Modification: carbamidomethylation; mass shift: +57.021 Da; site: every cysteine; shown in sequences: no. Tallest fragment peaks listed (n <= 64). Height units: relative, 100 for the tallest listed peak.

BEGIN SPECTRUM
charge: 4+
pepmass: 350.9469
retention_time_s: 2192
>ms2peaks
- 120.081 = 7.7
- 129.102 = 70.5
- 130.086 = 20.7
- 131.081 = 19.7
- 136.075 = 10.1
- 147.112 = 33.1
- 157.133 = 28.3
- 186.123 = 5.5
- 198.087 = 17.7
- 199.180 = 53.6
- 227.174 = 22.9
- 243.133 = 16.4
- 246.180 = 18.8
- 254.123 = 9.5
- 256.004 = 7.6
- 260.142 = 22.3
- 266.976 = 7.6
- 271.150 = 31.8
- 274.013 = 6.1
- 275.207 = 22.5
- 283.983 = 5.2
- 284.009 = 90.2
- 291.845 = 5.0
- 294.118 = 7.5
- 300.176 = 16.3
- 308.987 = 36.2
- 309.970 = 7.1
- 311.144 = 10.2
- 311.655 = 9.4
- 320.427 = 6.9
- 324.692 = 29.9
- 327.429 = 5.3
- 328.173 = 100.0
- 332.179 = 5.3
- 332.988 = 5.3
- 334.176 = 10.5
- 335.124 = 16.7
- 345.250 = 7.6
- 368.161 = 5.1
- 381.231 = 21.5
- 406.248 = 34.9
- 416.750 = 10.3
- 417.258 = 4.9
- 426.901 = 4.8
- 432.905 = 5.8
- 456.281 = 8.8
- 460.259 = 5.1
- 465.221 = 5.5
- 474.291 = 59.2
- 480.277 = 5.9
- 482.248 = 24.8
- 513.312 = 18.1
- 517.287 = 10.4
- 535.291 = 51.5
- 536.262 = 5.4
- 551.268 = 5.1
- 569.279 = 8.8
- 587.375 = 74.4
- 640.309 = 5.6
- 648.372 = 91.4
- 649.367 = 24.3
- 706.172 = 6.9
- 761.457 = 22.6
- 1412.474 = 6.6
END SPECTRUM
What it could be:
1. NRGPGSAILEMKK [near certain]
Mods: none
Share of listed intensity explained: 56%
Protein: Vacuolar protein sorting-associated protein 41 homolog (VPS41, P49754)
Residues: 842-854
Organism: Homo sapiens
Measured neutral mass: 1399.758 Da
Assignments: 129.10 y1-H2O; 130.09 y1-NH3; 147.11 y1; 199.18 internal IL-CO; 227.17 internal IL; 243.13 internal LE; 254.12 b2-NH3; 260.14 internal MK; 271.15 b2; 275.21 y2; 300.18 a3; 311.14 b3-NH3; 311.66 b7-H2O++; 324.69 y5++; 328.17 b3; 381.23 y6++; 406.25 y3; 416.75 y7++; 465.22 b5-NH3; 482.25 b5; 535.29 y4; 551.27 b6-H2O; 569.28 b6; 640.31 b7; 648.37 y5; 761.46 y6

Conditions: The material is from Homo sapiens. Digestion: trypsin. Fragmentation method: HCD.